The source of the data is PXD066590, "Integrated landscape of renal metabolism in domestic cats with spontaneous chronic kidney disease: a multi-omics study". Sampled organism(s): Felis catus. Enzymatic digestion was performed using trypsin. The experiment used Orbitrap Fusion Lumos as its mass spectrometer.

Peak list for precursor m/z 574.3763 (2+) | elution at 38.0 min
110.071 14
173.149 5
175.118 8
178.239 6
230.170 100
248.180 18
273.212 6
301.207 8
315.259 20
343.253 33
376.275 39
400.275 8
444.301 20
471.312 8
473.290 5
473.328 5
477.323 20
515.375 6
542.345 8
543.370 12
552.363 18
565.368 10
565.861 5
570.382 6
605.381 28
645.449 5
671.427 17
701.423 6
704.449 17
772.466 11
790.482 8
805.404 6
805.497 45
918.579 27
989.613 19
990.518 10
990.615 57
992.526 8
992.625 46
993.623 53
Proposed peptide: [TMT6plex]-AVGTITK[TMT6plex]
Reliability: tentative
Other candidates: [TMT6plex]-GIVATTK[TMT6plex] (doubtful)
More than one sequence is compatible with the scan.
Precursor neutral mass: 1146.738 Da
What each peak is (top candidate):
230.170 intact tag
273.212 a_1
301.207 b_1
376.275 y_1
400.275 b_2
477.323 y_2
565.368 parent-18^2
565.861 parent-17^2
671.427 b_5